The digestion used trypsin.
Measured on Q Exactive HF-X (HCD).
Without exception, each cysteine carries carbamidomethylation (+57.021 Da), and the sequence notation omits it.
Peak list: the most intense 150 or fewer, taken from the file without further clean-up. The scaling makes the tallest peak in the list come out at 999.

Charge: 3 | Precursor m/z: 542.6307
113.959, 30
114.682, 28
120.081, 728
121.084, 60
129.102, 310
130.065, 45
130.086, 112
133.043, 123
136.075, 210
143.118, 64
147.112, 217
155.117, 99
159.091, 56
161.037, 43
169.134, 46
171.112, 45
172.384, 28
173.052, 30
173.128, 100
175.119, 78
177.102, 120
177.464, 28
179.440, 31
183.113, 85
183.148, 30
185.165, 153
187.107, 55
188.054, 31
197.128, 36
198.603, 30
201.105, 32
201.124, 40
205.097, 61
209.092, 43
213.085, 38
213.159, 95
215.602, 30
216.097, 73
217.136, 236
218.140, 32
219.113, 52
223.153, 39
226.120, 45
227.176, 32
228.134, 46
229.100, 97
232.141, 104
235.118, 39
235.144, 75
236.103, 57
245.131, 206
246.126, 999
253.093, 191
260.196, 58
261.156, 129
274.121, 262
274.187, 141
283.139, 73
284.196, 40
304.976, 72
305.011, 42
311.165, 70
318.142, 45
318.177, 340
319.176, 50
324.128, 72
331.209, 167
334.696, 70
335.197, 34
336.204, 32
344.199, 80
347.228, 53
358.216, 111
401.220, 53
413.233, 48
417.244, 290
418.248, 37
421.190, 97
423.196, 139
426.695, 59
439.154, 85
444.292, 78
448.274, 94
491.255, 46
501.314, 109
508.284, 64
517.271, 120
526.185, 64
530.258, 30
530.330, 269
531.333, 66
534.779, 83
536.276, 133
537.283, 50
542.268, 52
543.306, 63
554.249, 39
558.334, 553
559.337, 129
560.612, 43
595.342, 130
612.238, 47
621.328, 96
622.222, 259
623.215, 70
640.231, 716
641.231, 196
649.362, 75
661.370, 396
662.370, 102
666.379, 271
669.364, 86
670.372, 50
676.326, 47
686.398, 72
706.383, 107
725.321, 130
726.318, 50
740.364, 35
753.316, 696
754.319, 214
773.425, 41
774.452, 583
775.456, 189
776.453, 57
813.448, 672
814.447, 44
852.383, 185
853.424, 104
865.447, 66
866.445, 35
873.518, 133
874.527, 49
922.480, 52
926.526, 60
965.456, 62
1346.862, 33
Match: DGIHLIGFSQGGLVGR
Conf.: almost certain, 99%
Other possibilities: -
Formula: C72H116N22O21
Monoisotopic mass: 1624.8685 Da
Explained intensity: 18%
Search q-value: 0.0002
Labelled peaks: 175.119: y1 | 232.141: y2 | 331.209: y3 | 444.292: y4 | 501.314: y5 | 558.334: y6 | 686.398: y7 | 773.425: y8 | 173.052: b2 | 423.196: b4 | 536.276: b5 | 649.362: b6 | 706.383: b7 | 534.779: b10^2+ | 669.364: y7-17 | 922.480: b9-18 | 508.284: a5 | 120.081: imm F | 121.084: imm F 13C | 537.283: b5 13C | 559.337: y6 13C | 670.372: y7-17 13C